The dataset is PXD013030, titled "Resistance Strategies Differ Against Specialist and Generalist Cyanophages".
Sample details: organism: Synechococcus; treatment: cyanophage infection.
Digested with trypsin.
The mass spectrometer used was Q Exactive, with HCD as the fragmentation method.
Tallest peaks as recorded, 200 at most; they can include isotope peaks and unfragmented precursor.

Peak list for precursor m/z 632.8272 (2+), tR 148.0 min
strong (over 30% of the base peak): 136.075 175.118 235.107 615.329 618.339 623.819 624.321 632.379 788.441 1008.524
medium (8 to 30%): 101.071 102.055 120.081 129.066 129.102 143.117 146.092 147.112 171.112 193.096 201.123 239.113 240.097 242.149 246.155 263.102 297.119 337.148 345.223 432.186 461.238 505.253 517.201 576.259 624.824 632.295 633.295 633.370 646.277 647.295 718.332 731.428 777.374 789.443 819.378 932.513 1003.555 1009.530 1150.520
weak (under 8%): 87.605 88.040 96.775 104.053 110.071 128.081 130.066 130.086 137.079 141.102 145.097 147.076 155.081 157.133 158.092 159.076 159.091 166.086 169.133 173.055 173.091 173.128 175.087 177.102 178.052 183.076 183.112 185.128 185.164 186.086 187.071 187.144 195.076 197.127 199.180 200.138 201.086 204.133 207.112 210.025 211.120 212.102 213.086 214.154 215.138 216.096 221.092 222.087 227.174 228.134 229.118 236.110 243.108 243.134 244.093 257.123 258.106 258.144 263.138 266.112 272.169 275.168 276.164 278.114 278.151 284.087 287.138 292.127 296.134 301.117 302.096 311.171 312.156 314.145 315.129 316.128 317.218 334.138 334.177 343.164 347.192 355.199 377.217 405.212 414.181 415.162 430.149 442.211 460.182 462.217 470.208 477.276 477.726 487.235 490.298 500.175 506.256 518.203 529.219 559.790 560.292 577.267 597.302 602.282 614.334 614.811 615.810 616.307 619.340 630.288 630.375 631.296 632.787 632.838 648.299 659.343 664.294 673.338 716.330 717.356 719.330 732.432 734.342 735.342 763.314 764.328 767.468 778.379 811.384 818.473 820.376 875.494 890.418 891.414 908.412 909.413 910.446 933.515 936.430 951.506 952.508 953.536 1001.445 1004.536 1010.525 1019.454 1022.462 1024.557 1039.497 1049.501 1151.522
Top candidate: QQGYGLLC[Carbamidomethyl]VAR
Probability correct: 0.99
Chemical formula: C54H89N17O16S | Error: +0.4 ppm | Share of listed intensity explained: 41% | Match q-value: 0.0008 | Order not fixed by the main ion series: G5-L6
Ion assignments: a1+ (101.071), immonium Y (136.075), immonium Y 13C (137.079), GL-CO internal (143.117), y1-NH3+ (158.092), GL internal (171.112), y1+ (175.118), QG internal (186.086), GY-CO internal (193.096), LL-CO internal (199.180), GY internal (221.092), LL internal (227.174), b2-H2O+ (239.113), b2-NH3+ (240.097), y2+ (246.155), b2+ (257.123), GYG internal (278.114), b3-H2O+ (296.134), b3-NH3+ (297.119), b3+ (314.145), YGL internal (334.177), y3+ (345.223), b4-NH3+ (460.182), y4+ (505.253), y4+ 13C (506.256), b5-NH3+ (517.201), b5-NH3+ 13C (518.203), y5+ (618.339), y5+ 13C (619.340), precursor-H2O++ (623.819), precursor-H2O++ 13C (624.321), precursor-H2O++ 13C2 (624.824), b6-NH3+ (630.288), b6-NH3+ 13C (631.296), y7+ (788.441), y7+ 13C (789.443), y8+ (951.506), y8+ 13C (952.508), y9+ (1008.524), y9+ 13C (1009.530), y9+ 13C2 (1010.525)